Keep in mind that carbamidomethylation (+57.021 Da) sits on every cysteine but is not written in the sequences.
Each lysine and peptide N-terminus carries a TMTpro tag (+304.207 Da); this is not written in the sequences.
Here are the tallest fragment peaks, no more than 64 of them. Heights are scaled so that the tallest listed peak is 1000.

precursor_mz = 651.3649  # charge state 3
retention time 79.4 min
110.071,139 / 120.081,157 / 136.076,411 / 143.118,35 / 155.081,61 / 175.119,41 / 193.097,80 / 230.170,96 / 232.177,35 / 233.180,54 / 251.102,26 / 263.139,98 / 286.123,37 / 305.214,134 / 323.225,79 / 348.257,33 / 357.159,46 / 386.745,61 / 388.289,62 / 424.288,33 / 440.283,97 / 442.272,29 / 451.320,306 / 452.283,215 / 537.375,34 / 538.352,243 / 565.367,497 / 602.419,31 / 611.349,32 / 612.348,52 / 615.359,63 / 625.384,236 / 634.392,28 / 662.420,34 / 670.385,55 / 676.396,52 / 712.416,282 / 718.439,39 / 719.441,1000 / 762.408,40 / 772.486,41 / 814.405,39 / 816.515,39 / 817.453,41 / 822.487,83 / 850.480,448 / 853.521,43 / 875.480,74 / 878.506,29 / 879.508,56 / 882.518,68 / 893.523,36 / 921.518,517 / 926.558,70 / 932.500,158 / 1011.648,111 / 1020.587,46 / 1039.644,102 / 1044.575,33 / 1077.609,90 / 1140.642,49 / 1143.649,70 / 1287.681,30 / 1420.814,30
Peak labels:
120.081 immonium F
136.076 immonium Y
155.081 internal-PG
251.102 internal-YS
286.123 internal-PGM
305.214 tag ion
357.159 internal-PGMA
424.288 a1
451.320 y1
452.283 b1
537.375 a2
538.352 y2
565.367 b2
625.384 y3
662.420 b3
712.416 y4
719.441 b4
822.487 a5
850.480 b5
875.480 y5
893.523 a6
921.518 b6
932.500 y6
1020.587 b7
1077.609 b8
ID: FLPGMAVGYSSSK
Est. probability: 99%
Mods: only the fixed ones | Chemical formula: C77[13C]14H144N16[15N]4O24S | Calculated mass: 1951.0734 Da | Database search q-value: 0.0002 | Neutral mass: 1951.073 Da | Order not fixed by the main ion series: none

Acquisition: Species of origin: Rattus norvegicus. The sample: material: hippocampus; time: aged (70 weeks old at start); tmt mix: ethanol gavage and water gavage rats; fraction: 24. Proteolysis was carried out with trypsin. Instrument | Q Exactive HF.